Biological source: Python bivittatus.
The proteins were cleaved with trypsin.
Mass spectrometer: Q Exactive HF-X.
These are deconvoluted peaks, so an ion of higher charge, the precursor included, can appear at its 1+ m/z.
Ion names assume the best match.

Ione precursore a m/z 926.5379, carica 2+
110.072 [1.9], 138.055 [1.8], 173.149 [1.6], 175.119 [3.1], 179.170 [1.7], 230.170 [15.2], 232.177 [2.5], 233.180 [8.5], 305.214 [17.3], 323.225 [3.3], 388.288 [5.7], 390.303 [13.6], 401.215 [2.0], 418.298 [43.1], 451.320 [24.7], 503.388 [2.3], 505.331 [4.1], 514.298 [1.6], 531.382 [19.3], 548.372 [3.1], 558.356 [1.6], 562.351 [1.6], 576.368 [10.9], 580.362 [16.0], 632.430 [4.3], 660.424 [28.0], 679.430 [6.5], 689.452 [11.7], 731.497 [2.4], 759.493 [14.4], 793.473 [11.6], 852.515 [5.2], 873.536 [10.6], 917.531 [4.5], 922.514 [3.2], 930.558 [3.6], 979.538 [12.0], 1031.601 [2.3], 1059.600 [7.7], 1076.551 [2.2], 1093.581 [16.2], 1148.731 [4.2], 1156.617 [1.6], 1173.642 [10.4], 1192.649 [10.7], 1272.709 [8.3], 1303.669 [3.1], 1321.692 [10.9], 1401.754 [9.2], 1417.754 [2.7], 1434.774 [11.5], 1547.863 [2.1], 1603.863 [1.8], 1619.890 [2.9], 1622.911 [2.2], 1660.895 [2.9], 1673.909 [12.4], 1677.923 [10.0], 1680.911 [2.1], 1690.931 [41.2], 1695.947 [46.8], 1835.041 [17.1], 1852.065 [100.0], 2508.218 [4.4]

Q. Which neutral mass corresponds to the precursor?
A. 1851.061 Da = 2 × (m/z − 1.00728).

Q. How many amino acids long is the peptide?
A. Number of residues: 11.

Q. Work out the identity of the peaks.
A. 451.32 = y1; 580.36 = y2; 679.43 = y3; 793.47 = y4; 922.51 = y5; 979.54 = y6; 1093.58 = y7; 1192.65 = y8; 1321.69 = y9; 1434.77 = y10; 418.30 = b1; 531.38 = b2; 660.42 = b3; 759.49 = b4; 873.54 = b5; 930.56 = b6; 1059.60 = b7; 1173.64 = b8; 1272.71 = b9; 1401.75 = b10; 562.35 = y2-18; 1076.55 = y7-17; 1303.67 = y9-18; 1417.75 = y10-17; 1156.62 = b8-17; 390.30 = a1; 503.39 = a2; 632.43 = a3; 731.50 = a4; 1031.60 = a7; 917.53 = precursor-18(2+); 1852.07 = precursor; 305.21 = cleaved tag

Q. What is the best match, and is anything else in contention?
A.
#1 [+304.2071]-LIEVNGENVEK[+304.2071] - 0.99

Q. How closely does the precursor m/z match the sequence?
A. The expected m/z is 926.5372, making the error +0.7 ppm.

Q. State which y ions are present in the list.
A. y1, y2, y3, y4, y5, y6, y7, y8, y9 and y10.

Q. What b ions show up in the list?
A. b1, b2, b3, b4, b5, b6, b7, b8, b9 and b10.

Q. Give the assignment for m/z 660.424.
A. Peak m/z 660.424 -> b3: the first 3 residues (LIE), charge 1+.